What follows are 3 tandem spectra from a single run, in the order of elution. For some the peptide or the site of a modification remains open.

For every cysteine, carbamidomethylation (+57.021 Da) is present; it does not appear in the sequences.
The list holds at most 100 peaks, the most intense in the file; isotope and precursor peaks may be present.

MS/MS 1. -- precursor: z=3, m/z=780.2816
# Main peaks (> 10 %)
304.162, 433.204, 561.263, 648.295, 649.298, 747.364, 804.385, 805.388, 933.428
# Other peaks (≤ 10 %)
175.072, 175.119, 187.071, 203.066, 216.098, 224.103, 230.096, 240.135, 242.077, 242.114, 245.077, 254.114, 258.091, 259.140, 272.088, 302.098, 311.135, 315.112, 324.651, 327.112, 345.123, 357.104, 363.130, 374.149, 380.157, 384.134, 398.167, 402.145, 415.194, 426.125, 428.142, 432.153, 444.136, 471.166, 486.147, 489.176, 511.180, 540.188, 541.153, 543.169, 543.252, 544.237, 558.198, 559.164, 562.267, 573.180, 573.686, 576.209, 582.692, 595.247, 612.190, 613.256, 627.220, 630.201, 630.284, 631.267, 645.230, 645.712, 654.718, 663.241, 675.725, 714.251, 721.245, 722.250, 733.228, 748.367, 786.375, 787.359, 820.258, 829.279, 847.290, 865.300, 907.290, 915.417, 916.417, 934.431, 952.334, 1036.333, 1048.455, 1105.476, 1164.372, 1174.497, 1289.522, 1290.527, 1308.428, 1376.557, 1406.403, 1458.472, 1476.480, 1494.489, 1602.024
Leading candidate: SGPCSSSSDSDS(ph)GDEGVSQEER [fairly high, 95%]
Modified residues: phosphorylation on S12
Mass error: +2.3 ppm
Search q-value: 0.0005
Fragment annotation:
648.295  y(5)
804.385  y(7)
649.298  y(5) isotope
933.428  y(8)
805.388  y(7) isotope
747.364  y(6)
304.162  y(2)
433.204  y(3)
561.263  y(4)
175.119  y(1)
915.417  y(8)-H2O
402.145  b(4)
258.091  int. PC
934.431  y(8) isotope
1048.455  y(9)
865.300  b(9)
1289.522  y(12)-H3PO4
230.096  int. PC-CO
489.176  b(5)
748.367  y(6) isotope
630.284  y(5)-H2O
631.267  y(5)-NH3
576.209  b(6)
374.149  a(4)
242.114  b(3)
786.375  y(7)-H2O
245.077  int. DE
216.098  int. SQ
432.153  int. PCSS
1105.476  y(10)
558.198  b(6)-H2O
663.241  b(7)
471.166  b(5)-H2O
544.237  y(4)-NH3
1376.557  y(13)-H3PO4
952.334  b(10)
384.134  b(4)-H2O
847.290  b(9)-H2O
916.417  y(8)-H2O isotope
324.651  y(5) 2+
562.267  y(4) isotope
787.359  y(7)-NH3
345.123  int. PCS
302.098  int. GDE
1308.428  b(14)-H3PO4
1406.403  b(14)
415.194  y(3)-H2O
203.066  int. SD
1174.497  y(11)-H3PO4
1290.527  y(12)-H3PO4 isotope
1494.489  b(16)-H3PO4
315.112  int. GPC
645.230  b(7)-H2O
543.252  y(4)-H2O
327.112  int. PCS-H2O
187.071  int. EG
175.072  int. SS
224.103  b(3)-H2O

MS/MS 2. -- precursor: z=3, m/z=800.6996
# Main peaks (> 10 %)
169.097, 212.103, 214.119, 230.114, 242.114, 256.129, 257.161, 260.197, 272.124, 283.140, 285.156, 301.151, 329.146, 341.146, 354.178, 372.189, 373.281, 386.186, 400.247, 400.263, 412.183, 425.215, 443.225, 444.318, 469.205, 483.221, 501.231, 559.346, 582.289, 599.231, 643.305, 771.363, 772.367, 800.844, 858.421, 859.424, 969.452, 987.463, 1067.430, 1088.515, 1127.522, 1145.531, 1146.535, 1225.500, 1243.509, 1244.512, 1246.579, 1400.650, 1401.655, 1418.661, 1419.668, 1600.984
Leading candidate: AAAASAAEAGIATTGTEDS(ph)DDALLK [high, 99%]
Modified residues: phosphorylation on S19
Mass error: +1.2 ppm
Fragment annotation:
214.119  b(3)
1145.531  y(11)-H3PO4
858.421  y(8)-H3PO4
354.178  b(5)-H2O
444.318  y(4)
260.197  y(2)
1146.535  y(11)-H3PO4 isotope
373.281  y(3)
771.363  b(10)
1243.509  y(11)
559.346  y(5)
285.156  b(4)
987.463  y(9)-H3PO4
257.161  a(4)
443.225  b(6)
1067.430  y(9)-H2O
1246.579  y(12)-H3PO4
230.114  int. AAS
859.424  y(8)-H3PO4 isotope
425.215  b(6)-H2O
1418.661  y(14)-H3PO4
372.189  b(5)
1244.512  y(11) isotope
212.103  int. AAS-H2O
643.305  b(8)
301.151  int. AAAS
272.124  int. AAE
772.367  b(10) isotope
1088.515  y(10)-H3PO4
1225.500  y(11)-H2O
329.146  int. AEAG
1419.668  y(14)-H3PO4 isotope
412.183  y(7)-H2O 2+

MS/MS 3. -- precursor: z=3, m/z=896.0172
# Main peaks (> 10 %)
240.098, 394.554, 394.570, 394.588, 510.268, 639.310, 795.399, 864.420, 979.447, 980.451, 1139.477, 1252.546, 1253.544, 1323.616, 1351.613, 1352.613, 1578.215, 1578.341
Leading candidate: (pyro)-QQIDELRDS(ph)DSVCDS(ph)GVETSFR [medium, 65%] or (pyro)-QQIDELRDSDS(ph)VCDS(ph)GVETSFR [very low, 25%]
Fragment annotation (first sequence):
639.310  y(5)
1351.613  b(12)-H3PO4
510.268  y(4)
1252.546  b(11)-H3PO4
979.447  y(9)-H3PO4
1139.477  y(10)-H3PO4
795.399  y(7)
980.451  y(9)-H3PO4 isotope
240.098  b(2)
864.420  y(8)-H3PO4
1253.544  b(11)-H3PO4 isotope
1352.613  b(12)-H3PO4 isotope

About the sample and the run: Sample source (organism): Homo sapiens. Sample conditions: strain: U2OS; material: cells; genotype: stable HA-RelA expression; treatment: etoposide; dose: 50 µM; time: 60 min; medium: DMEM with 10% FBS; extract: anti-HA RelA immunoprecipitation, TiO2 phosphopeptide enrichment. Protease used: trypsin. Instrument: Q Exactive HF; fragmentation: HCD.